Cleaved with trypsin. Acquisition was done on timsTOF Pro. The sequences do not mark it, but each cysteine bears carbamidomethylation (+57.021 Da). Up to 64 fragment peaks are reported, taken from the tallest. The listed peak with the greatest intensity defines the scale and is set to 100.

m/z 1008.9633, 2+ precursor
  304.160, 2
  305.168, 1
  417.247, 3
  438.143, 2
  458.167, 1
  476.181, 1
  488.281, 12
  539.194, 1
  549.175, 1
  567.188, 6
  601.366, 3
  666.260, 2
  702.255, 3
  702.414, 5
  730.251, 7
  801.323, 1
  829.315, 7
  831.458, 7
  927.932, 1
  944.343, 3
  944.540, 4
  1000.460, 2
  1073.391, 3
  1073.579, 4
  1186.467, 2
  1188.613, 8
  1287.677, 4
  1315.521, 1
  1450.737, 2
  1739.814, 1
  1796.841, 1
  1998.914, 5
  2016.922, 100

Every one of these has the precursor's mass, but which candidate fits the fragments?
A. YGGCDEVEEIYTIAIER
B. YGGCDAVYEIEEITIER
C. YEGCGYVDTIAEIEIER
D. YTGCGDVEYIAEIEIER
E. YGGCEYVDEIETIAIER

E fits best. The matched b and y ions number 9 for A, 5 for B, 10 for C, 3 for D and 21 for E.

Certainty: 0.99
Identified fragments: {"y2": 304.160, "y3": 417.247, "b4": 438.143, "y4": 488.281, "a5": 539.194, "b5-H2O": 549.175, "b5": 567.188, "y5": 601.366, "a6": 702.255, "y6": 702.414, "b6": 730.251, "a7": 801.323, "b7": 829.315, "y7": 831.458, "b8": 944.343, "y8": 944.540, "precursor-NH3²⁺": 1000.460, "b9": 1073.391, "y9": 1073.579, "b10": 1186.467, "y10": 1188.613, "y11": 1287.677, "b11": 1315.521, "y12": 1450.737, "y14": 1739.814, "y15": 1796.841, "precursor": 2016.922}